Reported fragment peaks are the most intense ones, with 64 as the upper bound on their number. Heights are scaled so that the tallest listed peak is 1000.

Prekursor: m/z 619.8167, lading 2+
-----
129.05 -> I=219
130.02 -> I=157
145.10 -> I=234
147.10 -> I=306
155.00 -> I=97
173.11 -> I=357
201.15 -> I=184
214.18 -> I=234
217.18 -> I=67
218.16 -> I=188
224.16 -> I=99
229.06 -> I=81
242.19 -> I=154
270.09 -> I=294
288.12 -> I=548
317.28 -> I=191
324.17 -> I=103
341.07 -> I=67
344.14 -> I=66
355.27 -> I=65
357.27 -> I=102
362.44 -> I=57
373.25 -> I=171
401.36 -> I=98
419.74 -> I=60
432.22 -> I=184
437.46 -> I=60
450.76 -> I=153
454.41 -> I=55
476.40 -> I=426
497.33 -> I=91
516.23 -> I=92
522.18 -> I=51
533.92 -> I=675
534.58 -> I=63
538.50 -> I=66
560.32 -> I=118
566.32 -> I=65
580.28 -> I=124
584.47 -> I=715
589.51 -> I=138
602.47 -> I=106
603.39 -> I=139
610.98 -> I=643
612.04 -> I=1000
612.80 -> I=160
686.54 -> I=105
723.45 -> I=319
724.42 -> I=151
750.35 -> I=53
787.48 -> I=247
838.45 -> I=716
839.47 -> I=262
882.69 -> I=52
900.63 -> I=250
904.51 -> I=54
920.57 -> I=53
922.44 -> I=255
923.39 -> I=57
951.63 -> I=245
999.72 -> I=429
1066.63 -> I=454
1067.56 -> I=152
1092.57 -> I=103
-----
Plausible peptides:
1. ATDIDYKDVAK 99%
Mods: none
Calculated monoisotopic mass: 1237.6190 Da
Mass error: -0.1 ppm
Share of listed intensity explained: 65%
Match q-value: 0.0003
Stretches of unproven order: none
Assignments:
838.45  y7
584.47  y10^2+
533.92  y9^2+
610.98  precursor-18^2+
288.12  b3
1066.63  y9
476.40  y8^2+
173.11  b2
723.45  y6
147.10  y1
270.09  b3-18
839.47  y7 isotope
922.44  b8
951.63  y8
145.10  a2
129.05  y1-18
317.28  y3
218.16  y2
201.15  y2-17
432.22  y4
373.25  a4
1067.56  y9 isotope
724.42  y6 isotope
560.32  y5
1092.57  b10
401.36  b4
155.00  b2-18
516.23  b5
419.74  y7^2+
362.44  y6^2+
923.39  b8 isotope
904.51  b8-18

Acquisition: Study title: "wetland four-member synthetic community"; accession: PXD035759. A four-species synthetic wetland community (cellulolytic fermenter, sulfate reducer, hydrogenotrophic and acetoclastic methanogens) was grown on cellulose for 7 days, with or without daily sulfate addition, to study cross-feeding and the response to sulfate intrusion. Recorded for this sample: organism: Ruminiclostridium cellulolyticum + Desulfovibrio vulgaris + Methanospirillum hungatei + Methanosaeta concilii; strain: H10 + Hildenborough + JF-1 + GP6; material: cells (quad-culture cell pellet); medium: modified VM medium with 10 g/L cellulose. Digested with trypsin. The instrument in this experiment was LTQ Orbitrap Elite; ions were fragmented by HCD. The fragment scans are low resolution (about ±0.5 m/z).